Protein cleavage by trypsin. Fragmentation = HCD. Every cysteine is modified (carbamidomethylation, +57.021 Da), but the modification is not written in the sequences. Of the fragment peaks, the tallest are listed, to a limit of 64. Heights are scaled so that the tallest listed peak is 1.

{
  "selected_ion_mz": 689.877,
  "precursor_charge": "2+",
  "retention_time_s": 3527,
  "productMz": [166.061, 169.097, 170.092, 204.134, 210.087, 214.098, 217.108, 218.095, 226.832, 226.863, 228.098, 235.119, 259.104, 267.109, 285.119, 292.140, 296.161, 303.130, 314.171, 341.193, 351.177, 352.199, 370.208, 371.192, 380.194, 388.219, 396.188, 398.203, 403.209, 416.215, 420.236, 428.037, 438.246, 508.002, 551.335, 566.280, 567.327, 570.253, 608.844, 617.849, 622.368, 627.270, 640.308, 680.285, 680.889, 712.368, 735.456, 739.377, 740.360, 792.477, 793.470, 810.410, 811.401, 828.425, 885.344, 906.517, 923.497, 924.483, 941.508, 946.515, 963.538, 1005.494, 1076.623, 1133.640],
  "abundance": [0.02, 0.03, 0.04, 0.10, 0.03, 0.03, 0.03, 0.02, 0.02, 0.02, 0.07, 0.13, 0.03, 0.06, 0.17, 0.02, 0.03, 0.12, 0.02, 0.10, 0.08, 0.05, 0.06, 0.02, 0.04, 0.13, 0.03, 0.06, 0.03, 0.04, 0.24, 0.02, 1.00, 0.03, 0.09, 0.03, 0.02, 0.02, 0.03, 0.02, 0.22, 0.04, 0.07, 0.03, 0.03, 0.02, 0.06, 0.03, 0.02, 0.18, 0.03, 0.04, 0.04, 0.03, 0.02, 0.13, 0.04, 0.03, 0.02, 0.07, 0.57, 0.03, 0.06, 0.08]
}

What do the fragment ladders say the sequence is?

Precursor record: m/z 689.877 | charge 2+ | neutral mass 1377.739 Da.

From the C-terminus, the y series, with water plus one proton (19.018) as its origin:
y2 204.134: +185.116 = a gap, perhaps G + K
y3 341.193: +137.059 = H
y4 438.246: +97.053 = P
y5 551.335: +113.089 = L/I
y6 622.368: +71.033 = A
y7 735.456: +113.088 = L/I
y8 792.477: +57.021 = G
y9 906.517: +114.040 = N
y10 963.538: +57.021 = G
y11 1076.623: +113.085 = L/I
y12 1133.640: +57.017 = G
Last y ion to MH+: 245.11 = a gap (residues unknown)

b ions in order from the N-terminus, measured from a proton (1.007):
b 303.130: +302.123 = a gap (residues unknown)
b 416.215: +113.085 = L/I
b 828.425: +412.210 = a gap (residues unknown)
b 941.508: +113.083 = L/I

Reading, N- to C-terminus: <gap 245.11>GLGNGLALPH<gap 185.116> (unresolved stretches are given as masses). Any L could be I.

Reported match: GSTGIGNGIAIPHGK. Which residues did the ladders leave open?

- GST: calculated 245.101, observed 245.11
- GK: calculated 185.116, observed 185.116
Total: 1377.736 Da calculated, 1377.739 Da from the precursor.

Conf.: almost certain, 99%
Assigned peaks: 204.134 (y2+); 341.193 (y3+); 438.246 (y4+); 551.335 (y5+); 622.368 (y6+); 735.456 (y7+); 792.477 (y8+); 906.517 (y9+); 963.538 (y10+); 1076.623 (y11+); 1133.640 (y12+); 567.327 (y12++); 617.849 (y13++); 303.130 (b4+); 416.215 (b5+); 828.425 (b10+); 941.508 (b11+); 420.236 (y4-H2O+); 946.515 (y10-NH3+); 608.844 (y13-H2O++); 228.098 (b3-H2O+); 285.119 (b4-H2O+); 398.203 (b5-H2O+); 570.253 (b7-NH3+); 627.270 (b8-NH3+); 739.377 (b9-H2O+); 740.360 (b9-NH3+); 810.410 (b10-H2O+); 811.401 (b10-NH3+); 923.497 (b11-H2O+); 924.483 (b11-NH3+); 388.219 (a5+); 235.119 (int. PH); 292.140 (int. PHG)